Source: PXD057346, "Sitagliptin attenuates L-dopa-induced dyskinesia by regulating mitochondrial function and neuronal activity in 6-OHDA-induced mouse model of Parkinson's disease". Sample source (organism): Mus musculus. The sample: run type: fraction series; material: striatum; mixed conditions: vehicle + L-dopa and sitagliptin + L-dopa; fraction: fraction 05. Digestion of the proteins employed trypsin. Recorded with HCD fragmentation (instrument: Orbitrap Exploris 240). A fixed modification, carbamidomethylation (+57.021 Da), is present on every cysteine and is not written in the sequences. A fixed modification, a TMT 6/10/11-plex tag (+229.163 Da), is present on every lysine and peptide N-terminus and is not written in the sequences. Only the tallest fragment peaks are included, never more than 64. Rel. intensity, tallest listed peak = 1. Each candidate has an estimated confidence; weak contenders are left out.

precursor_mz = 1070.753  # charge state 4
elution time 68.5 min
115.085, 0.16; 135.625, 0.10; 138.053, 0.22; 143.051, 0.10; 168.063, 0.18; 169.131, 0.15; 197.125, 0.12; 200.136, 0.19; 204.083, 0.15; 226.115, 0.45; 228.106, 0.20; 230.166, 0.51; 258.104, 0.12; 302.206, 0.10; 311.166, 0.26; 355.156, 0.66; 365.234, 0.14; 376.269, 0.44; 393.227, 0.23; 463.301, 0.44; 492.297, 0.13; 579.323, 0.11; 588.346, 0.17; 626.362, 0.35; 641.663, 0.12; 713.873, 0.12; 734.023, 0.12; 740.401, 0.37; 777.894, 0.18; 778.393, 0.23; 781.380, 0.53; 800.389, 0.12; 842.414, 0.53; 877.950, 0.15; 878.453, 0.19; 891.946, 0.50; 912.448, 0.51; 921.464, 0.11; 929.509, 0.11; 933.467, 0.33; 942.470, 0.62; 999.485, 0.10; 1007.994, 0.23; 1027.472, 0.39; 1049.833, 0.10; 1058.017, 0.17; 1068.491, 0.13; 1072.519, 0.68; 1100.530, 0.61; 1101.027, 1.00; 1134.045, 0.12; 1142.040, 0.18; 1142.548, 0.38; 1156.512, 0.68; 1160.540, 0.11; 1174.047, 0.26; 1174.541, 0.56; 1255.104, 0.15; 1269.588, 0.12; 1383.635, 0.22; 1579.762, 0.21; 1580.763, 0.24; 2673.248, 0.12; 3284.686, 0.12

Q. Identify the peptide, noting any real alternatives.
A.
* YVSSDGTEKEEVTMQGM[+15.9949]PQEPVNIEDGDNYSK, 99%

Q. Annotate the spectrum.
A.
169.131 → int PV-CO
197.125 → int PV
226.115 → int PQ
230.166 → whole tag
258.104 → int QE
311.166 → int PVN
355.156 → int PQE
365.234 → a1
376.269 → y1
393.227 → b1
463.301 → y2
492.297 → b2
579.323 → b3
588.346 → int TEK
626.362 → y3
740.401 → y4
777.894 → b10++
778.393 → b10++ isotope
781.380 → b5
842.414 → b11++
891.946 → b12++
912.448 → y6
933.467 → b13-H2O++
942.470 → b13++
999.485 → b14-NH3++
1007.994 → b14++
1027.472 → y7
1068.491 → b8
1100.530 → b16++
1101.027 → b16++ isotope
1156.512 → y8
1174.047 → b17++
1174.541 → b17++ isotope
1269.588 → y9
1383.635 → y10
1579.762 → y12
1580.763 → y12 isotope